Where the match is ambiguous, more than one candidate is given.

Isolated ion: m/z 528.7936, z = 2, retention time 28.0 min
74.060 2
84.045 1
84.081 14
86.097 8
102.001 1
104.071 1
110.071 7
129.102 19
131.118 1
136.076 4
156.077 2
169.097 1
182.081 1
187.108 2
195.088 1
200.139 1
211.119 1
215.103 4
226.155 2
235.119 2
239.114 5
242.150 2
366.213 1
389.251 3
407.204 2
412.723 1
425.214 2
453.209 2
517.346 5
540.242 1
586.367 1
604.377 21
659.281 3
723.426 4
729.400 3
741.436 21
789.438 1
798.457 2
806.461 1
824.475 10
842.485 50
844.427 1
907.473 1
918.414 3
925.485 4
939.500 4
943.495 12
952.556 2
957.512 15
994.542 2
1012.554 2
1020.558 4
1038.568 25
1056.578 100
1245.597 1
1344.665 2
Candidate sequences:
1. VDTHSKRTL (0.99)
Precursor error: +0.3 ppm; Matched intensity: 73%; Bonds covered: 8 of 8; Protein match: Vimentin (VIM, P08670); Protein positions: 434-442; Organism: Homo sapiens
Matched peaks: 389.251 [y3], 517.346 [y4], 604.377 [y5], 741.436 [y6], 842.485 [y7], 957.512 [y8], 215.103 [b2], 453.209 [b4], 540.242 [b5], 412.723 [b7^2+], 925.485 [b8], 586.367 [y5-18], 723.426 [y6-18], 824.475 [y7-18], 939.500 [y8-18], 907.473 [b8-18], 187.108 [a2], 425.214 [a4], 1056.578 [prec], 211.119 [int. TH-28], 239.114 [int. TH], 74.060 [Imm-T], 84.081 [Imm-K-17], 86.097 [Imm-L/I], 110.071 [Imm-H]

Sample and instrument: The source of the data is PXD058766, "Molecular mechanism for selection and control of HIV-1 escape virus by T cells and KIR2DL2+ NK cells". The study's record names Homo sapiens and Human immunodeficiency virus 1. The sample: strain: CD4.221-C*12:02; material: B lymphoblastoid cells; treatment: HIV-1 NL4-3 PolV472A infection; genotype: virus Pol V472A mutant; time: 3 days post infection; extract: HLA class I peptides (W6/32 immunoprecipitation); fraction: even fraction pool. No protease was used to prepare these peptides. Mass spectrometer: Q Exactive HF.